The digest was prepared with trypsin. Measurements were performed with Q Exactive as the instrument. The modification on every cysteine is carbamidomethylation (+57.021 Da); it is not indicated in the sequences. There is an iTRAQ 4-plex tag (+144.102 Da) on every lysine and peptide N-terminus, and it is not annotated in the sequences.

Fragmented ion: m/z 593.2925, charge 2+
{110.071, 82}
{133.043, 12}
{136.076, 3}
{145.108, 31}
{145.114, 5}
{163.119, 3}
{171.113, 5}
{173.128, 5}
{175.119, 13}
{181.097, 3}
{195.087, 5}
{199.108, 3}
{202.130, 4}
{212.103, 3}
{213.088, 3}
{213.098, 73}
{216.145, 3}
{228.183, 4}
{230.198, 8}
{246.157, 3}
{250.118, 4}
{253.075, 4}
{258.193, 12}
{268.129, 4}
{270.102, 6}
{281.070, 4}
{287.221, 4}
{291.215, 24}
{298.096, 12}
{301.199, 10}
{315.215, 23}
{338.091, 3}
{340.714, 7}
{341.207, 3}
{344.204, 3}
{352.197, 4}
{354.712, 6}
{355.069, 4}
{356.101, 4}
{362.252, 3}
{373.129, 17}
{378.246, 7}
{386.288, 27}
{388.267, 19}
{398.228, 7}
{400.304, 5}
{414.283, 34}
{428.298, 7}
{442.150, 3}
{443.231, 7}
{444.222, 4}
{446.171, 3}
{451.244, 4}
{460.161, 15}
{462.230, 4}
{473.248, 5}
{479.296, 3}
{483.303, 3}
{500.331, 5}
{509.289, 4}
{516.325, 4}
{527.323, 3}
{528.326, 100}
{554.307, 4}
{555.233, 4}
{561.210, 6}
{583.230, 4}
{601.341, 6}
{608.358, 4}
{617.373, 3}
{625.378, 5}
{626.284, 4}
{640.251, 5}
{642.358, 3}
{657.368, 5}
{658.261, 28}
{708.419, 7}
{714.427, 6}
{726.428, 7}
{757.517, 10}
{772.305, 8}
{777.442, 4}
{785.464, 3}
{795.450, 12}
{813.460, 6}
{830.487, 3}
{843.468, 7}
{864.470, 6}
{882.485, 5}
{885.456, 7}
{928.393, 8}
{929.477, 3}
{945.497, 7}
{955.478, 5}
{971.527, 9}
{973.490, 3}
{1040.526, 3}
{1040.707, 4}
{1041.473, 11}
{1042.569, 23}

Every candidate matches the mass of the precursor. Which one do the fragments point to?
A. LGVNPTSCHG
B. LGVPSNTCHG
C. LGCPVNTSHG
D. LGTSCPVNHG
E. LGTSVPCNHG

A, that is, LGVNPTSCHG. Ion types: b and y; matched: 15 for A, 9 for B, 5 for C, 5 for D and 5 for E.

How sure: 99%
Fragment assignments: 213.098: y2+, 373.129: y3+, 460.161: y4+, 561.210: y5+, 658.261: y6+, 772.305: y7+, 928.393: y9+, 258.193: b1+, 315.215: b2+, 414.283: b3+, 528.326: b4+, 625.378: b5+, 726.428: b6+, 813.460: b7+, 973.490: b8+, 195.087: y2-H2O+, 442.150: y4-H2O+, 640.251: y6-H2O+, 608.358: b5-NH3+, 708.419: b6-H2O+, 795.450: b7-H2O+, 955.478: b8-H2O+, 230.198: a1+, 287.221: a2+, 386.288: a3+, 500.331: a4+, 785.464: a7+, 945.497: a8+, 171.113: int PT-CO, 181.097: int PT-H2O, 199.108: int PT, 212.103: int NP, 270.102: int CH-CO, 298.096: int CH, 446.171: int PTSC, 583.230: int PTSCH, 110.071: immonium H, 133.043: immonium C(cam), 145.108: intact tag